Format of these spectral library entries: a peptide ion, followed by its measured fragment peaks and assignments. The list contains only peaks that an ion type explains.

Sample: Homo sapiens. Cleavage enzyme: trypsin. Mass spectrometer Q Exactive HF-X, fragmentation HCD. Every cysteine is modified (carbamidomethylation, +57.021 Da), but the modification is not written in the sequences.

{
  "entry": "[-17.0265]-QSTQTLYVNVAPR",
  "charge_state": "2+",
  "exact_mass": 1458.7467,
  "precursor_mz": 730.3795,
  "mz": [101.071, 136.076, 175.119, 212.103, 230.113, 255.146, 272.172, 282.109, 343.208, 410.169, 428.176, 442.272, 511.215, 529.224, 556.322, 624.297, 642.312, 655.390, 818.451, 931.530, 1032.578],
  "y": [12, 16, 20, 17, 9, 7, 39, 11, 46, 11, 8, 7, 77, 32, 39, 28, 8, 49, 100, 37, 23],
  "annotation": ["imm. Q", "imm. Y", "y1", "internal TQ-H2O", "internal TQ", "y2-NH3", "y2", "b3-H2O", "y3", "b4-H2O", "b4", "y4", "b5-H2O", "b5", "y5", "b6-H2O", "b6", "y6", "y7", "y8", "y9"]
}
Confidence: secure, 99%

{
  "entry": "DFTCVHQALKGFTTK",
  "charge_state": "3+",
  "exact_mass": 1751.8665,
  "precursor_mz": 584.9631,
  "mz": [110.072, 120.081, 129.102, 130.086, 133.043, 147.113, 235.108, 248.161, 263.104, 497.597, 553.292, 565.819, 578.963, 615.349, 695.373, 695.871, 736.877, 745.892, 865.504, 1130.623],
  "y": [21, 46, 26, 13, 12, 15, 100, 8, 10, 8, 15, 17, 8, 10, 13, 14, 8, 47, 15, 13],
  "annotation": ["imm. H", "imm. F", "y1-H2O", "y1-NH3", "imm. C(cam)", "y1", "a2", "y2", "b2", "y13+++", "y5", "y10++", "parent-H2O+++", "y11++", "y12++", "y12++ isotope", "y13-H2O++", "y13++", "y8", "y10"]
}
Confidence: secure, 99%

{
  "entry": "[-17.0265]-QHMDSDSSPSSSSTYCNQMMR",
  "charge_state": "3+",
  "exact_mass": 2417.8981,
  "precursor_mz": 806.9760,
  "mz": [136.076, 175.119, 221.104, 249.097, 306.159, 437.198, 679.300, 697.219, 766.250, 784.265, 839.332, 853.272, 871.287, 1002.387, 1103.452, 1154.439, 1190.475],
  "y": [68, 36, 16, 33, 24, 25, 47, 41, 19, 24, 100, 60, 30, 54, 44, 19, 22],
  "annotation": ["imm. Y", "y1", "a2", "b2", "y2", "y3", "y5", "b6", "b7-H2O", "b7", "y6", "b8-H2O", "b8", "y7", "y8", "y20++", "y9"]
}
Confidence: secure, 99%